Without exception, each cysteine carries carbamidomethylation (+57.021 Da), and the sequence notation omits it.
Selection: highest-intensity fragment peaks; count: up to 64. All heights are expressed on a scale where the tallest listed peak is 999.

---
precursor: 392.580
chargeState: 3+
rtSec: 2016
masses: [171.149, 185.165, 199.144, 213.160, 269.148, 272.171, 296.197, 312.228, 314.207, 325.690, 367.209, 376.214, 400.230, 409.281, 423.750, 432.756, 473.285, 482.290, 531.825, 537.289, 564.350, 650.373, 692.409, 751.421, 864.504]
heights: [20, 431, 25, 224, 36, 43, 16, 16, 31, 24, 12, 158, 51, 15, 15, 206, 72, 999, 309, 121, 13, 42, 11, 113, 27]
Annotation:
y(8)^2 482.290
a(2) 185.165
y(9)^2 531.825
b(2) 213.160
y(7)^2 432.756
y(6)^2 376.214
y(4) 537.289
y(6) 751.421
y(8)-H2O^2 473.285
y(3) 400.230
y(2) 272.171
y(5) 650.373
y(4)^2 269.148
internal-VLT 314.207
y(7) 864.504
internal-VV 199.144
y(5)^2 325.690
internal-VV-CO 171.149
internal-VLT-H2O 296.197
b(3) 312.228
y(7)-H2O^2 423.750
y(6)-H2O^2 367.209
Top hit: IVVLTIHQPR
Probability correct: 99%
Molecular formula: C54H94N16O13
Theoretical neutral mass: 1174.7186 Da
Residues whose order the peaks leave open: P9-R10

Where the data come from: Sample conditions: run type: standard. Which fragmentation method? HCD. No biological sample was used; the peptides were synthesised.